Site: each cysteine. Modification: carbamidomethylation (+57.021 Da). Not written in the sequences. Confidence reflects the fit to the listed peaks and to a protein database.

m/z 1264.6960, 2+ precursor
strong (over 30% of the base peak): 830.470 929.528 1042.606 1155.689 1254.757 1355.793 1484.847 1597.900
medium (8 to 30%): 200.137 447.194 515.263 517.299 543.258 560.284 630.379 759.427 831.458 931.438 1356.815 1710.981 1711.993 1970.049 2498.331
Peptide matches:
1. FGQNIEELLETVLLVAEIQELK | confident, 99%
Modifications: none; Molecular formula: C115H190N26O37; Error: -0.4 ppm; Explained intensity: 84%; Protein: Translation initiation factor IF-2 (infB, Q8DVP9); Location: 566-587; Species: Streptococcus mutans; Observed mass: 2527.377 Da; Order taken from the database: F1-N4, Q19-K22
Matched peaks: 447.194 b(4), 517.299 y(4), 543.258 b(5)-NH3, 560.284 b(5), 630.379 y(5), 759.427 y(6), 830.470 y(7), 929.528 y(8), 931.438 b(8), 1042.606 y(9), 1155.689 y(10), 1254.757 y(11), 1355.793 y(12), 1484.847 y(13), 1597.900 y(14), 1710.981 y(15), 1711.993 y(15) isotope

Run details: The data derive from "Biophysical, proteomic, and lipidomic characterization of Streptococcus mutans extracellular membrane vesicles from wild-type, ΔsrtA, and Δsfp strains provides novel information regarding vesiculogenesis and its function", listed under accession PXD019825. Sample origin: Streptococcus mutans serotype C. Sample details: material: cytoplasmic membrane; medium: Terleckyj defined medium; genotype: srtA deletion. Digestion: trypsin. Measured on Q Exactive HF.